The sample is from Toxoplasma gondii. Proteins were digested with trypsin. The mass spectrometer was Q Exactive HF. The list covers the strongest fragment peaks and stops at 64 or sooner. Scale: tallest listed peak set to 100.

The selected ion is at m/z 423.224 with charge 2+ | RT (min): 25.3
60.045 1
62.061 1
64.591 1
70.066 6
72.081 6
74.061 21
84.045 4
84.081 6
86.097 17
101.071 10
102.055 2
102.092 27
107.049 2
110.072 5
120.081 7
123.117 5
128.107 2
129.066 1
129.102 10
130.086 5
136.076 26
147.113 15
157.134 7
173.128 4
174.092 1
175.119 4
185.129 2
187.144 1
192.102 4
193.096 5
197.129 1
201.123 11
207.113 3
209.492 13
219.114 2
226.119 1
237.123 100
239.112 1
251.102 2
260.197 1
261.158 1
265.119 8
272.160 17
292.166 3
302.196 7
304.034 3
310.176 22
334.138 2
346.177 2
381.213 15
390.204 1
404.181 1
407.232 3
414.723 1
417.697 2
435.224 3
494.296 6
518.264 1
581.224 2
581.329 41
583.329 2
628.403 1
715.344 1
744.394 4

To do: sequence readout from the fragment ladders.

A precursor at m/z 423.224 with charge 2+ means a neutral mass of 844.433 Da.

y series, C-terminal end first, starting from the mass of water plus a proton (19.018):
y1 147.113: +128.095 = K
y2 310.176: +163.063 = Y
y3 381.213: +71.037 = A
y4 494.296: +113.083 = L/I
y5 581.329: +87.033 = S
y6 744.394: +163.065 = Y
How far from the last y ion to MH+? 101.05 = T

Matched peptide: TYSLAYK. Calculated mass: 844.433 Da. The ladders do not distinguish L from I.

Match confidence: 0.99
Identified fragments: {"60.045": "S immonium", "74.061": "a1", "84.081": "K-NH3 immonium", "86.097": "L/I immonium", "129.102": "y1-H2O", "130.086": "y1-NH3", "136.076": "Y immonium", "147.113": "y1", "157.134": "internal LA-CO", "173.128": "internal SL-CO", "185.129": "internal LA", "201.123": "internal SL", "237.123": "a2", "251.102": "internal YS", "265.119": "b2", "272.160": "internal SLA", "292.166": "y2-H2O", "310.176": "y2", "334.138": "b3-H2O", "381.213": "y3", "435.224": "internal YSLA", "494.296": "y4", "518.264": "b5-H2O", "581.329": "y5", "744.394": "y6"}